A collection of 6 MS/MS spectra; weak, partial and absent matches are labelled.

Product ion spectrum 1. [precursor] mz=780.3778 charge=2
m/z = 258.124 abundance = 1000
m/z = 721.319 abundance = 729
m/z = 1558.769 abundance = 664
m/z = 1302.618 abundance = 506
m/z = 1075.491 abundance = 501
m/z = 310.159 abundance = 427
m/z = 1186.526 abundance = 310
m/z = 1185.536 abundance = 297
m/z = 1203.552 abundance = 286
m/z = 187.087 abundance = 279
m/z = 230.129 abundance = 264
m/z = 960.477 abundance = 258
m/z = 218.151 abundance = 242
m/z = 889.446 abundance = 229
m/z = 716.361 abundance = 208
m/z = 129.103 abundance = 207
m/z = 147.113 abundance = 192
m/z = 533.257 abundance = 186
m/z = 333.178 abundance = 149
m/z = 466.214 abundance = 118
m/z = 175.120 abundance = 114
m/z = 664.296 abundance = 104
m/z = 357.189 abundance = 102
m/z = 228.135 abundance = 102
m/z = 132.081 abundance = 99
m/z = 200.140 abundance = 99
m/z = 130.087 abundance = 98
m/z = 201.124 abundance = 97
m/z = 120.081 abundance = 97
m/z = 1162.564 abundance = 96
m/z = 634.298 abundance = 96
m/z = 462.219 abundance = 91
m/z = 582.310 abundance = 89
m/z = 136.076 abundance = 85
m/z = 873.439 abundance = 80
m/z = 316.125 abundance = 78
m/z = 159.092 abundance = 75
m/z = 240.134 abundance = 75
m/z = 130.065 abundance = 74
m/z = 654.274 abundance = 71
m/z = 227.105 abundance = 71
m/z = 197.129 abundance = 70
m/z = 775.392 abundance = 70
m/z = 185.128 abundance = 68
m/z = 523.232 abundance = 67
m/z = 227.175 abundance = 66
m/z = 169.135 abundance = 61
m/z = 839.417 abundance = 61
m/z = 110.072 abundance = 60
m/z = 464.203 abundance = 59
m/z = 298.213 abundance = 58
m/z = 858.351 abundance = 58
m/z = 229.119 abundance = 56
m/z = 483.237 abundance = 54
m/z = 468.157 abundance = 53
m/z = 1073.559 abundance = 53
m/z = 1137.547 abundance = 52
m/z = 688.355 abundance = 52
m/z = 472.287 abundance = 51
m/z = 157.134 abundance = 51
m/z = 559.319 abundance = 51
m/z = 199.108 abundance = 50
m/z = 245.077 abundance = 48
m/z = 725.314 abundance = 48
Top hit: AWVQK[Biotin]GMAEDAK
Estimated probability: 90%
Peak annotations:
mz,ion
258.12,b2
721.32,y7
1302.62,y10
1075.49,y8
1186.53,y9-NH3
1185.54,y9-H2O
1203.55,y9
230.13,a2
218.15,y2
129.10,y1-H2O
147.11,y1
533.26,y5
333.18,y3
664.30,y6
357.19,b3
228.14,int. VQ
200.14,y2-H2O
130.09,y1-NH3
201.12,y2-NH3
462.22,y4
582.31,int. VQK[Biotin]
159.09,immonium W
839.42,b5
483.24,int. QK[Biotin]
245.08,int. ED

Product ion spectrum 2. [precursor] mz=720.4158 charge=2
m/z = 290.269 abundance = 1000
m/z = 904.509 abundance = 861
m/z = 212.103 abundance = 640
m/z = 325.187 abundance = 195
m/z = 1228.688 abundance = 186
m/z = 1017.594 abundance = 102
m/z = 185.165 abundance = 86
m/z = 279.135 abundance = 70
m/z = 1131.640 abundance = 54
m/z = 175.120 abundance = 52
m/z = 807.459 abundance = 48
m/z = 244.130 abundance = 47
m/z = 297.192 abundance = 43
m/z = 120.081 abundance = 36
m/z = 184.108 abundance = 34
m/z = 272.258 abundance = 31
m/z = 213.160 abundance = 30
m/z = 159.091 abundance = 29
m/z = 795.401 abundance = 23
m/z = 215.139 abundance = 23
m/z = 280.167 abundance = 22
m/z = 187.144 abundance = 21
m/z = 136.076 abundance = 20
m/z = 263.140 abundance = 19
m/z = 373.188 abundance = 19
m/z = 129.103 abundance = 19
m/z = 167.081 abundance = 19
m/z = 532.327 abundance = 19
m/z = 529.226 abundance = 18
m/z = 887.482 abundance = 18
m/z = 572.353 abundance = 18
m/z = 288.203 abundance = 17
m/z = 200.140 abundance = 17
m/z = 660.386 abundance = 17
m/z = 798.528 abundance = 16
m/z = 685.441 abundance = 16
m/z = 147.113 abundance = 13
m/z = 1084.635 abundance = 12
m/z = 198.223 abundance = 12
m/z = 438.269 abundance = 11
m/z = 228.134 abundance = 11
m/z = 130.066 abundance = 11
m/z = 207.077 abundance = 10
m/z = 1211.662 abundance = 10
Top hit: [Formyl]-ALSDGGLLILLNGR
Estimated probability: 35%
Not ruled out: other (confidence 65%)
Peak annotations:
mz,ion
175.12,y1
529.23,b6
572.35,y5
798.53,y7
685.44,y6

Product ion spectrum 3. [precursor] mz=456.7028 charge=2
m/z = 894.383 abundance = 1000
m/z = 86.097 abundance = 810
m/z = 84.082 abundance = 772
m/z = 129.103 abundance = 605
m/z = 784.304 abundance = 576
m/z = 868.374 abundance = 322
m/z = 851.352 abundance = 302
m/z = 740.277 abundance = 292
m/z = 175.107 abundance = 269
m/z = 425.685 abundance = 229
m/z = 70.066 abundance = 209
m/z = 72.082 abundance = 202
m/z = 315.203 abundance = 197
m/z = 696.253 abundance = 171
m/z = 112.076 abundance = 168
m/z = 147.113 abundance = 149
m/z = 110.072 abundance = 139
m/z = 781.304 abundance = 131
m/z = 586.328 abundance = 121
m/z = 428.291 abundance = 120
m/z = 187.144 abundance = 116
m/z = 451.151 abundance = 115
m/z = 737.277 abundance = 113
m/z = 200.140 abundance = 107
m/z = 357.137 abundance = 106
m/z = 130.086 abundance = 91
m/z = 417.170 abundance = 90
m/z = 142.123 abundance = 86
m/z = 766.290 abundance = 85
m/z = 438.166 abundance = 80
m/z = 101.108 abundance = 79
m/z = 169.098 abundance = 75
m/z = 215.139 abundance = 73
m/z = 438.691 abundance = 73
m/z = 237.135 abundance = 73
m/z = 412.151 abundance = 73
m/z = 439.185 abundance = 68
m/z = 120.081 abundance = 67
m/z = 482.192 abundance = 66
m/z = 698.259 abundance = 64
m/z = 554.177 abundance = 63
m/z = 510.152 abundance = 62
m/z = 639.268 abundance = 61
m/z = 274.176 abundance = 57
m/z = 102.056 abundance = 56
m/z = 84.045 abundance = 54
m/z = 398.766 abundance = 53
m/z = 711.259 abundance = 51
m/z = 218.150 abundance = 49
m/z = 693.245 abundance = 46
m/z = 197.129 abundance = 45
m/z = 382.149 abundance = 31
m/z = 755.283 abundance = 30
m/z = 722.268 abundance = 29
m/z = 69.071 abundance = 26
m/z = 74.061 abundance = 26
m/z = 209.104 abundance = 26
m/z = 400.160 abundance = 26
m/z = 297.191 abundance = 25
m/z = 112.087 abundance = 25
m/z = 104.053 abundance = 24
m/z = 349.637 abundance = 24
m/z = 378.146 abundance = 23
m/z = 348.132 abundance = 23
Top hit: ITTEDPAK and a calcium ion in place of two protons (+37.947 Da), position not fixed by the fragments
Estimated probability: 75%
Not ruled out: other (confidence 25%)
Peak annotations:
mz,ion
86.10,immonium L/I
84.08,immonium K-NH3
129.10,y1-H2O
70.07,immonium P
315.20,y3
147.11,y1
781.30,y7-H2O
187.14,a2
200.14,y2-H2O
130.09,y1-NH3
766.29,b7
101.11,immonium K
215.14,b2
698.26,y6
218.15,y2
197.13,b2-H2O
74.06,immonium T
400.16,y7^2
297.19,y3-H2O
349.64,y6^2

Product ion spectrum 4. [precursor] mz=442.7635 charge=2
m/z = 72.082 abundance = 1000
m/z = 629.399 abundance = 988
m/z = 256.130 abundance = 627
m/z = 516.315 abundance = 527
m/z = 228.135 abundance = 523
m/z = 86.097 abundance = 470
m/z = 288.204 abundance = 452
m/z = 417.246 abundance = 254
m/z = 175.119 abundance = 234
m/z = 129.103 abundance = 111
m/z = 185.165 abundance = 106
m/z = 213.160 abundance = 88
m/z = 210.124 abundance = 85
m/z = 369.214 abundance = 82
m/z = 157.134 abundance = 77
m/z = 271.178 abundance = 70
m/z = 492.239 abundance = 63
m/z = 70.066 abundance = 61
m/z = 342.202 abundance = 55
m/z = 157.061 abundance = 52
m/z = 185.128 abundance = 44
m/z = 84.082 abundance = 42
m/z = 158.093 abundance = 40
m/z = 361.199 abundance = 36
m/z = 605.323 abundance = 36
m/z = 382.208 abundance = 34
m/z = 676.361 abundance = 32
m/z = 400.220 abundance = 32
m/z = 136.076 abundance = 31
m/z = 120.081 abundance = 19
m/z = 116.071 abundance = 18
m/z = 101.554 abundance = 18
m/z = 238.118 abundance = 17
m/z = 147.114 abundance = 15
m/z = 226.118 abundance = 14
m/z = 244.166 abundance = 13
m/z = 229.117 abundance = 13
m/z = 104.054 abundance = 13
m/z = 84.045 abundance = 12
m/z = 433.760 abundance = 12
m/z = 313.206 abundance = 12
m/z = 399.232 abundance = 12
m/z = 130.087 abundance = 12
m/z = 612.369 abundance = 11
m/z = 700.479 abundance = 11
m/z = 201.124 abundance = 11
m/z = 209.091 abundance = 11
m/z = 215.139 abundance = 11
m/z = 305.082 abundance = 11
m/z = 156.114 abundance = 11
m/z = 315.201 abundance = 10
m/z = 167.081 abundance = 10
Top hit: [Formyl]-QVLVIER
Estimated probability: 45%
Not ruled out: [Formyl]-QVLIVER (confidence 30%); other (confidence 25%)
The order of two neighbouring residues is in doubt.
Peak annotations for the leading candidate:
mz,ion
72.08,immonium V
629.40,y5
256.13,b2
516.32,y4
228.14,a2
86.10,immonium L/I
417.25,y3
175.12,y1
185.17,int. VL-CO
213.16,int. VL
369.21,b3
342.20,int. VIE
157.06,b1
158.09,y1-NH3
400.22,y3-NH3
238.12,b2-H2O
84.05,immonium E-H2O
433.76,p-H2O^2
399.23,y3-H2O
612.37,y5-NH3
315.20,y5^2

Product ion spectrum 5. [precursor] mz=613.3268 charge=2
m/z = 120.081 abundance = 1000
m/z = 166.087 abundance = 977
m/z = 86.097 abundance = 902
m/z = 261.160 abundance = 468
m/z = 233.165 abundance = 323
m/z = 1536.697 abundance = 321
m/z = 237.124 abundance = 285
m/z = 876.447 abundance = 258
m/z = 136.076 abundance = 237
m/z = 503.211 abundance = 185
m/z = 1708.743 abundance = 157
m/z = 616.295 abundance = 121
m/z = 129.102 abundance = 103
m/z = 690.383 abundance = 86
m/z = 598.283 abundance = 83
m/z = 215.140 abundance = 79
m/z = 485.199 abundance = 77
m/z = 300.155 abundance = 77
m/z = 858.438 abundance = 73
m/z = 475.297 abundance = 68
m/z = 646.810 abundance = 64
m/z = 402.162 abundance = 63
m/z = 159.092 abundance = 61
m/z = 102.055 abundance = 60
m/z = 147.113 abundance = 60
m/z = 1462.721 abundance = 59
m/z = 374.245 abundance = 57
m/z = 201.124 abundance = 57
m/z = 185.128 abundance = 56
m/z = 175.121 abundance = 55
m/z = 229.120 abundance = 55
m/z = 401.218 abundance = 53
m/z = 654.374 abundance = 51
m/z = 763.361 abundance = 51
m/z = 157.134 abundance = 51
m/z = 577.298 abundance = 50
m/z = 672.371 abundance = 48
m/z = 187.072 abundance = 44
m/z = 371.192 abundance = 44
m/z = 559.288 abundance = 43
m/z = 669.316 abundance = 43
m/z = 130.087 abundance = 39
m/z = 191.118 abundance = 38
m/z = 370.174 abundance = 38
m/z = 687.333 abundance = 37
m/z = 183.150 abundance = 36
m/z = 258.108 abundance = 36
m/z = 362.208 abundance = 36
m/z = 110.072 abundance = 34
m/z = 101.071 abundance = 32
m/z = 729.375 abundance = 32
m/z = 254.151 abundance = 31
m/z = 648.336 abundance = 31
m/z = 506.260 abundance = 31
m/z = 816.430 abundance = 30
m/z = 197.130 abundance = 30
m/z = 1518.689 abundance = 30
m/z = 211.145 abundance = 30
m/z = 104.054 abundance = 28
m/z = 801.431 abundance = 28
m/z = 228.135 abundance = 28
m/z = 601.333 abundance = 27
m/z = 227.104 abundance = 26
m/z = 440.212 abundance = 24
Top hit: IFITGSAADLAF
Estimated probability: 99%
Peak annotations:
mz,ion
120.08,immonium F
166.09,y1
86.10,immonium L/I
261.16,b2
233.17,a2
237.12,y2
876.45,b9
690.38,b7
215.14,int. IT
300.16,int. ADL
858.44,b9-H2O
475.30,b4
374.25,b3
201.12,int. DL-CO
185.13,int. LA
229.12,int. DL
157.13,int. LA-CO
672.37,b7-H2O
187.07,int. AD
371.19,int. AADL
258.11,int. AAD
362.21,int. FIT
197.13,int. IT-H2O
601.33,b6-H2O

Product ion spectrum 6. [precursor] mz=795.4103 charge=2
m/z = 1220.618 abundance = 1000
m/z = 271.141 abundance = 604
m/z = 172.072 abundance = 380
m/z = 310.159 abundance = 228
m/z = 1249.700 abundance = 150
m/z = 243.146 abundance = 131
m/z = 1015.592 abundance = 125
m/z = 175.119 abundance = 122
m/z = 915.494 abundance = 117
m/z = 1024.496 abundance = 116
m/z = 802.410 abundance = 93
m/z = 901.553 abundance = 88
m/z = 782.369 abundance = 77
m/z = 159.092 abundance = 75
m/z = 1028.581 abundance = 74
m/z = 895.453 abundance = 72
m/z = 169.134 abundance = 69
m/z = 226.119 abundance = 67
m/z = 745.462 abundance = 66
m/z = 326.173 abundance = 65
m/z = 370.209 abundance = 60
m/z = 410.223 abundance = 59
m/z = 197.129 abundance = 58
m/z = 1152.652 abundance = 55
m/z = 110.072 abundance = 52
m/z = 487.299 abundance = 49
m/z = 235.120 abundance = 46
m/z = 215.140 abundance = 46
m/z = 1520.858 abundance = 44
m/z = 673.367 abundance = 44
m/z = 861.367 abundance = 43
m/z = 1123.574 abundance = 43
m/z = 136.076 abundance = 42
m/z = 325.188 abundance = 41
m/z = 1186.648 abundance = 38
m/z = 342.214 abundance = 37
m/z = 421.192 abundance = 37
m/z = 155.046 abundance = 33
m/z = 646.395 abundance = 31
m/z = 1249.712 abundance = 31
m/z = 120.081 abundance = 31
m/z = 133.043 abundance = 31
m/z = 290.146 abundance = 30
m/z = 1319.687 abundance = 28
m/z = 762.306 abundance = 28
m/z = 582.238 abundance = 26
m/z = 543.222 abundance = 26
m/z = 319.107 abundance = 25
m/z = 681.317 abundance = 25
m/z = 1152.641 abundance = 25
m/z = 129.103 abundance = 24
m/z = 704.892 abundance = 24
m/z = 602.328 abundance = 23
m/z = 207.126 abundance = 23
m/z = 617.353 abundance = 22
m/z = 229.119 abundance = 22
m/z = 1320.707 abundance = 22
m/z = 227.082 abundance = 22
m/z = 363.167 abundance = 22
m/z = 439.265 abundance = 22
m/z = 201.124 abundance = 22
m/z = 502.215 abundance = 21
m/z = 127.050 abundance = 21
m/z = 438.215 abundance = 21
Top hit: EIC[Carbamidomethyl]SALLEADVNVR as its M+1 isotope
Estimated probability: 90%
Peak annotations:
mz,ion
175.12,y1
915.49,y8
802.41,y7
1028.58,y9
487.30,y4
215.14,a2
673.37,y6
1186.65,y11
133.04,immonium C(cam)
543.22,b5-H2O
602.33,y5

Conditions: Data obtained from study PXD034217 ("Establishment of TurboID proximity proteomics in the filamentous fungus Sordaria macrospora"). The sample was taken from Sordaria macrospora. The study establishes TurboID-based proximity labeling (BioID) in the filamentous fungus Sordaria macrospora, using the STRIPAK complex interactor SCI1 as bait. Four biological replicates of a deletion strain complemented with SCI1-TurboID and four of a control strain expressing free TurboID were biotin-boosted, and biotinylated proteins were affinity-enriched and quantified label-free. Proteins were proteolysed with trypsin. MS/MS acquired on Q Exactive HF. Peaks come from MaxQuant's processed lists, in which most multiply charged fragments are given as 1+.